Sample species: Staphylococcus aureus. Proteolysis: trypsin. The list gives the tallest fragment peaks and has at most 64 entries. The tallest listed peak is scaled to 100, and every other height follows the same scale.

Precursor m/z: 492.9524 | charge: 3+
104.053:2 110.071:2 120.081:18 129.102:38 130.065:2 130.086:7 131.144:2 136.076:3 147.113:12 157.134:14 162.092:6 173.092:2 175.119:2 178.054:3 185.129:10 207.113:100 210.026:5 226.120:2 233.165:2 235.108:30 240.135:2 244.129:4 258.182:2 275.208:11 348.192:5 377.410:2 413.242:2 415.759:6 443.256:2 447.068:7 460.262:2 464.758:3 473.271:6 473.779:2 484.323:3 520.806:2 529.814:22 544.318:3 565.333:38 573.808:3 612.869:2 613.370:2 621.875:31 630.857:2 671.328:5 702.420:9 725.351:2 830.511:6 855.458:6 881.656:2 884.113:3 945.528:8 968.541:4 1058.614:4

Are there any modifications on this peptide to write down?
None.

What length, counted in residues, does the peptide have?
13 residues long.

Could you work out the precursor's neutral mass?
1475.835 Da; that is (m/z − 1.00728) times 3.

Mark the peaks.
* 207.113 = a2+
* 565.333 = y10++
* 129.102 = y1-H2O+
* 621.875 = y11++
* 235.108 = b2+
* 529.814 = y9++
* 120.081 = imm(F)
* 157.134 = int LA-CO
* 147.113 = y1+
* 275.208 = y2+
* 185.129 = int LA
* 702.420 = y6+
* 945.528 = y8+
* 130.086 = y1-NH3+
* 830.511 = y7+
* 473.271 = y8++
* 415.759 = y7++
* 348.192 = b3+
* 1058.614 = y9+
* 244.129 = int DK
* 464.758 = y8-NH3++
* 520.806 = y9-H2O++
* 613.370 = y11-H2O++ 13C
* 413.242 = int LALD
* 612.869 = y11-H2O++
* 258.182 = y2-NH3+

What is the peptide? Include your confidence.
1. SFLALDKENAIKK | 99%

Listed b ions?
b2 and b3.

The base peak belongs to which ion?
m/z 207.113 is labelled a2+, which refers to the first 2 residues (SF), charge 1+, minus CO.

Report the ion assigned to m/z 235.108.
The peak at m/z 235.108 is assigned to b2+, which represents the first 2 residues (SF), charge 1+.

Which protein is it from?
Glutamyl-tRNA(Gln) amidotransferase subunit A (gatA, Q9RF07), residues 42 to 54.